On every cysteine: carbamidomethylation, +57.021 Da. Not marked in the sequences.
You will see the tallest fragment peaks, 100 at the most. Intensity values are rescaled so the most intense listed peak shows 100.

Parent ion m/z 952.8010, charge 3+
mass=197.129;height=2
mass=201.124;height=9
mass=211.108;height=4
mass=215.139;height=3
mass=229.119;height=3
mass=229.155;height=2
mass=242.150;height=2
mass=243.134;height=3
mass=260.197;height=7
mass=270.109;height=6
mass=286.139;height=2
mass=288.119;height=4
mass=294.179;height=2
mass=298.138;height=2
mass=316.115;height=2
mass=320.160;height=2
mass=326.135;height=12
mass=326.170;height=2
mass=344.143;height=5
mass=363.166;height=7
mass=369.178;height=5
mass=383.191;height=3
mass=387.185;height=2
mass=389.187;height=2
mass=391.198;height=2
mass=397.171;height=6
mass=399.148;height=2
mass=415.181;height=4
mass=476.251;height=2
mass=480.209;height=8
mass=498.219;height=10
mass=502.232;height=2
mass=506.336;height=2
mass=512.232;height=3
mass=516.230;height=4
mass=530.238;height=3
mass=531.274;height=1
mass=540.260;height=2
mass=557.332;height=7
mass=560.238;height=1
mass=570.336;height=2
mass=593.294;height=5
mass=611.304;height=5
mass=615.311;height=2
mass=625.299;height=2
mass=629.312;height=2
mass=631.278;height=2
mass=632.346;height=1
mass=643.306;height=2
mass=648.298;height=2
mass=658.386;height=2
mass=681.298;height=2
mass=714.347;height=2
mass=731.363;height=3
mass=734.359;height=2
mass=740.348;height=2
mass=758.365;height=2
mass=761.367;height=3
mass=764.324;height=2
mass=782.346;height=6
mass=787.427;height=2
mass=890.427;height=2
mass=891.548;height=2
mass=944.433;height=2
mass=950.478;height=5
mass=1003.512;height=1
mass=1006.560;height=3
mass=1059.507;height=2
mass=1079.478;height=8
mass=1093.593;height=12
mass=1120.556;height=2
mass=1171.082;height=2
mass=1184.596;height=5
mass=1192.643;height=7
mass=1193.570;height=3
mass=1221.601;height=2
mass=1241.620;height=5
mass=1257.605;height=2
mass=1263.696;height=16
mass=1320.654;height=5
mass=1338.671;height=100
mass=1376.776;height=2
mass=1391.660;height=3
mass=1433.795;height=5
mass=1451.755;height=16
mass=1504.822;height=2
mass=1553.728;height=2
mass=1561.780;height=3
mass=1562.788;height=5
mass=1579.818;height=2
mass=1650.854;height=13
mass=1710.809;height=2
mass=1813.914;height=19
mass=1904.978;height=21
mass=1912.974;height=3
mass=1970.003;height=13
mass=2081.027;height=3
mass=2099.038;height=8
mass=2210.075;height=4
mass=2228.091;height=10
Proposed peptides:
#1 EVDATLEEGVYAQLPGPHYETPAEIK - 99%
PTMs: none | Formula: C128H194N30O44 | Bond coverage: 20 of 25 | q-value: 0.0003 | From protein: Purine nucleoside phosphorylase (punA, A0ABY3Z032) | Measured neutral mass: 2855.381 Da
Fragment ions: 260.197 [y2 +IK] | 557.332 [y5 +PAE] | 658.386 [y6 +T] | 787.427 [y7 +E] | 950.478 [y8 +Y] | 1184.596 [y10 +PH] | 1241.620 [y11 +G] | 1338.671 [y12 +P] | 1451.755 [y13 +L] | 1579.818 [y14 +Q] | 1650.854 [y15 +A] | 1813.914 [y16 +Y] | 1912.974 [y17 +V] | 1970.003 [y18 +G] | 2099.038 [y19 +E] | 2228.091 [y20 +E] | 1171.082 [y21++ +L] | 1221.601 [y22++ +T] | 229.119 [b2 +EV] | 344.143 [b3 +D] | 415.181 [b4 +A] | 516.230 [b5 +T] | 629.312 [b6 +L] | 758.365 [b7 +E] | 944.433 [b9 +EG] | 1320.654 [y12-H2O] | 1561.780 [y14-H2O] | 1562.788 [y14-NH3] | 2081.027 [y19-H2O] | 2210.075 [y20-H2O] | 211.108 [b2-H2O] | 326.135 [b3-H2O] | 397.171 [b4-H2O] | 498.219 [b5-H2O] | 611.304 [b6-H2O] | 740.348 [b7-H2O] | 201.124 [a2] | 387.185 [a4] | 197.129 [internal-TL-H2O] | 215.139 [internal-TL] | 242.150 [internal-QL] | 243.134 [internal-LE] | 270.109 [internal-DAT-H2O] | 286.139 [internal-VDA] | 288.119 [internal-DAT] | 298.138 [internal-PAE] | 316.115 [internal-EEG] | 320.160 [internal-GVY] | 363.166 [internal-YAQ] | 391.198 [internal-GVYA] | 476.251 [internal-YAQL] | 681.298 [internal-PGPHYE]

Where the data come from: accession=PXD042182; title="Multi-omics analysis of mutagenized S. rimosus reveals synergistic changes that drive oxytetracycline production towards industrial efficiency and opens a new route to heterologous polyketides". Sample: Streptomyces rimosus subsp. rimosus. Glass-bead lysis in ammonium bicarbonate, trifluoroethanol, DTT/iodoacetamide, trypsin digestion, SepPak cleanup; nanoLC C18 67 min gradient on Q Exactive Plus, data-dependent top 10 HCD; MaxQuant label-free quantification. Experimental condition: material: cells. The digestion used trypsin. These are deconvoluted peaks, so an ion of higher charge, the precursor included, can appear at its 1+ m/z.